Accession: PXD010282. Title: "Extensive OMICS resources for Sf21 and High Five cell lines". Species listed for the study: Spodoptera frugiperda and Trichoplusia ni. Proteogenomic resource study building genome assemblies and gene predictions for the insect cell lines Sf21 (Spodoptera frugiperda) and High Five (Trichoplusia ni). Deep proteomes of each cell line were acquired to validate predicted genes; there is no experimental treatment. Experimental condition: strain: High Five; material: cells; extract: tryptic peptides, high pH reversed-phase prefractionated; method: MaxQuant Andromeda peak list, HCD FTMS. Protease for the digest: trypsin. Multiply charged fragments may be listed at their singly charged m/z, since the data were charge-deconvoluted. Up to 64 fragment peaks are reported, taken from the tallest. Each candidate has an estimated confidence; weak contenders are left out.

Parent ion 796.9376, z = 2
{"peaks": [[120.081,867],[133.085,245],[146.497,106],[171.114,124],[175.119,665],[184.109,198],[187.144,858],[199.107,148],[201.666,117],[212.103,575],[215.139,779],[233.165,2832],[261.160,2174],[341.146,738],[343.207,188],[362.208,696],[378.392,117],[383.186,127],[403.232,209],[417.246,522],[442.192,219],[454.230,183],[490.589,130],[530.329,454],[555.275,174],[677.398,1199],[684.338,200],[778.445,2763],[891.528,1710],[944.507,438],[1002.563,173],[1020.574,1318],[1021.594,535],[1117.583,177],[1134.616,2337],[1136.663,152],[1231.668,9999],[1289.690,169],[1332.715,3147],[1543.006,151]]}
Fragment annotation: 175.12 y1; 417.25 y3; 530.33 y4; 677.40 y5; 778.45 y6; 891.53 y7; 1020.57 y8; 1134.62 y9; 1231.67 y10; 1332.72 y11; 261.16 b2; 362.21 b3; 1002.56 y8-H2O; 1117.58 y9-NH3; 684.34 b6-H2O; 233.17 a2; 171.11 internal TP-CO; 184.11 internal PN-CO; 187.14 internal IT-CO; 199.11 internal TP; 212.10 internal PN; 215.14 internal IT; 341.15 internal PNE; 442.19 internal TPNE; 454.23 internal PNEL; 555.28 internal PNELT; 120.08 immonium F
Candidates, best first:
1) FITPNELTFILER [85%]
2) FITPNELTFLLER [10%]
The sequence fits with Ile and with Leu.
Mass error: -0.2 ppm
Share of listed intensity explained: 93%
Backbone bonds with an ion: 10 of 12